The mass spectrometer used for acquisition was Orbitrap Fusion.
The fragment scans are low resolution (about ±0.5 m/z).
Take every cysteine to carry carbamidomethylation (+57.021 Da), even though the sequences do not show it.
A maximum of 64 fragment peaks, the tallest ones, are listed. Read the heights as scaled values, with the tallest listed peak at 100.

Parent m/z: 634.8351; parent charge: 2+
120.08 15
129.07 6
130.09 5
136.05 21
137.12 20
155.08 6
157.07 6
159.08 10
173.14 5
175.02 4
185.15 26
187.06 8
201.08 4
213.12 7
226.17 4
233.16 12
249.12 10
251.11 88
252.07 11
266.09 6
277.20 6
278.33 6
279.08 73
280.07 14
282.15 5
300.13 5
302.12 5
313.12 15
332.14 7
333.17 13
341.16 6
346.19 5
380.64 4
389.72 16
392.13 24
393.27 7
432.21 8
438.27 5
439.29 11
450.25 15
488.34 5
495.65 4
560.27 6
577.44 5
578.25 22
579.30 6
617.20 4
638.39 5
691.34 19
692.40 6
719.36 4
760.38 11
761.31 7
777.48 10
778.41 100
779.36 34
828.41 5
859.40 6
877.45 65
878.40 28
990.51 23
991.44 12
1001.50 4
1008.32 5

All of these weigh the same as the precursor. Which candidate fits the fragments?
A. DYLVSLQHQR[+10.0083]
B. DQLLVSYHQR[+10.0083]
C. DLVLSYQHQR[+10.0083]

Option: A; peptide: DYLVSLQHQR[+10.0083].

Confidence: secure
Fragment matches:
imm Y: 136.05
y1: 185.15
a2: 251.11
b2: 279.08
y2: 313.12
y5++: 346.19
y6++: 389.72
b3: 392.13
b3 M+1: 393.27
y3-H2O: 432.21
y7++: 439.29
y3: 450.25
y9++: 577.44
y4 or b5: 578.25
y5 or b6: 691.34
y6-H2O: 760.38
y6: 778.41
y6 M+1: 779.36
y7-H2O: 859.40
y7: 877.45
y7 M+1: 878.40
y8: 990.51
y8 M+1: 991.44